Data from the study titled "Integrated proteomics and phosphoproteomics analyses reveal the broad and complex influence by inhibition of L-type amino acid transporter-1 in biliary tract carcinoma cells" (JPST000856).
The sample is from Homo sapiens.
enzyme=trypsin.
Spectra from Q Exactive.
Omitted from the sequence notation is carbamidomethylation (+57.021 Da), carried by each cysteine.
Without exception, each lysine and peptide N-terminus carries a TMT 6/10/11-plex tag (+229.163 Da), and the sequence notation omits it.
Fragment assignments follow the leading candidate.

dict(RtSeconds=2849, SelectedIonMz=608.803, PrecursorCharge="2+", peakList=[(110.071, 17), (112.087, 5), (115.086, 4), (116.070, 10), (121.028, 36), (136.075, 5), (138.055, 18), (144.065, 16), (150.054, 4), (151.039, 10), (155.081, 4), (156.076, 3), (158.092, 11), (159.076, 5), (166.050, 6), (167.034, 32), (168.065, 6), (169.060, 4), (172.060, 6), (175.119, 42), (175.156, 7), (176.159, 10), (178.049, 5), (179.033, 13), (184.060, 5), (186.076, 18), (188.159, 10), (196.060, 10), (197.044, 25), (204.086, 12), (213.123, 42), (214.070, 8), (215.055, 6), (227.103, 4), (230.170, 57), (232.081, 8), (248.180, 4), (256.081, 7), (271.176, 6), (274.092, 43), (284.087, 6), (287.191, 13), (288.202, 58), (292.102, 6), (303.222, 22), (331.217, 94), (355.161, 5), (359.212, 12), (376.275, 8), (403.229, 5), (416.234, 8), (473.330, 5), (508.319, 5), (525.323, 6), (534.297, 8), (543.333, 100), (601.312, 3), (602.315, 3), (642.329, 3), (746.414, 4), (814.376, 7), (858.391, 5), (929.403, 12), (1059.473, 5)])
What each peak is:
* 112.087 = imm R-NH3
* 158.092 = y1-NH3
* 175.119 = y1
* 230.170 = cleaved tag
* 271.176 = y2-NH3
* 288.202 = y2
* 331.217 = a1
* 359.212 = b1
* 403.229 = y3
* 416.234 = b2
* 642.329 = b4
* 814.376 = b6
* 858.391 = y8
* 929.403 = b7
Proposed peptide: EGPEGN[Deamidated]DIR
ID confidence: high, 98%
PTMs: deamidation on N6
Molecular formula: C47[13C]4H82N13[15N]O20
Calculated monoisotopic mass: 1215.5934 Da
Bond coverage: 6 of 8
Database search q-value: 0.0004
Measured neutral mass: 1215.591 Da
Residues whose order the peaks leave open: P3-E4, G5-N6